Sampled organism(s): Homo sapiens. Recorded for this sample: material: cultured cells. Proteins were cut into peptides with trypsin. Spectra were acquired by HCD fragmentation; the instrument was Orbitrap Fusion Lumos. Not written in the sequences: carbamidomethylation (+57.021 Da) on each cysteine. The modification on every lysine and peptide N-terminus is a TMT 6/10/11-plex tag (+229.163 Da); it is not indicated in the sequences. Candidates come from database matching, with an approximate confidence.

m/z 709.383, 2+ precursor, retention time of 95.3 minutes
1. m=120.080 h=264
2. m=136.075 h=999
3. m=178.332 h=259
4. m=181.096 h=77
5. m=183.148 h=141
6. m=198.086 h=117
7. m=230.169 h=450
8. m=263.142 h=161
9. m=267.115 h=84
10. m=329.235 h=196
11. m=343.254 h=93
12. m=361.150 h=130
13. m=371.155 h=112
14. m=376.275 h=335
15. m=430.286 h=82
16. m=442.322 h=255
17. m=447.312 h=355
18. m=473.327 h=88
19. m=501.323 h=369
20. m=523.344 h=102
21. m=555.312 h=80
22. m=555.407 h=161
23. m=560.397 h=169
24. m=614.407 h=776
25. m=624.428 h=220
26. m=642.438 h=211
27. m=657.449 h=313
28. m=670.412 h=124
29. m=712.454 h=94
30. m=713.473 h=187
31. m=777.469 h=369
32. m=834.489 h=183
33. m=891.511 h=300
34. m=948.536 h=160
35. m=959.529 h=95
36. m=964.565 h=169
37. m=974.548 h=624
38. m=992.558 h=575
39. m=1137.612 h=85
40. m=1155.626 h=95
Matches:
1) LSAIYGGTYML | 99%
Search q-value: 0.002
Precursor neutral mass: 1416.751 Da
Labelled peaks:
136.075 → imm Y
230.169 → cleaved tag
263.142 → y2
343.254 → b1
430.286 → b2
473.327 → a3
501.323 → b3
614.407 → b4
777.469 → b5
834.489 → b6
891.511 → b7
964.565 → a8
974.548 → b8-H2O
992.558 → b8
1137.612 → b9-H2O
1155.626 → b9